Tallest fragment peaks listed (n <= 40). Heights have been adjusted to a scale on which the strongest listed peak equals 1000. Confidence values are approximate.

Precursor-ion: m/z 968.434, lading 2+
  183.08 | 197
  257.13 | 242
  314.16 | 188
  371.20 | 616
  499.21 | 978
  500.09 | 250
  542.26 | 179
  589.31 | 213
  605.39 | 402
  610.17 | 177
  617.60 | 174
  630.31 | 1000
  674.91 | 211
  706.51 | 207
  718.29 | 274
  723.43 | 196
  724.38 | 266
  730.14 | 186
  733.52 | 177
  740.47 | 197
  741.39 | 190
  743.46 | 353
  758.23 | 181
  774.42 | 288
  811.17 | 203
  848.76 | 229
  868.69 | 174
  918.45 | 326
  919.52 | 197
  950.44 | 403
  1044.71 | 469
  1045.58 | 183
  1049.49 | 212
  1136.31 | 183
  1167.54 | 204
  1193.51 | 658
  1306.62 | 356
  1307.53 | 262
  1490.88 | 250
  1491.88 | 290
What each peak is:
b3: 371.20
b4: 499.21
b4 M+1: 500.09
y6: 605.39
b5: 630.31
y7: 718.29
b6: 743.46
y15-H2O++: 774.42
y9: 918.45
y9 M+1: 919.52
y10: 1049.49
y12: 1193.51
y13: 1306.62
y13 M+1: 1307.53
Top hit: [Gln->pyro-Glu]-QMQQMLGSMAEINDASAK, very strong, 99%
PTMs: cyclisation to pyroglutamate on the N-terminus
Elemental formula: C78H130N22O29S3
Monoisotopic mass: 1934.8536 Da
Matched intensity: 52%
Bond coverage: 8 of 17
Residues whose order the peaks leave open: Q1-Q3, G7-S8, A10-E11, N13-K18

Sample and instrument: Conditions of this sample: organism: enrichment culture (Acetobacterium wieringae and Comamonas sp.); material: cells; medium: H2/bicarbonate minimal medium; treatment: no isoprene; time: 10 days. The enzyme used for digestion was trypsin. Instrument = Orbitrap Fusion Lumos; fragmentation = HCD. Expect fragment mass errors of up to 0.5 m/z.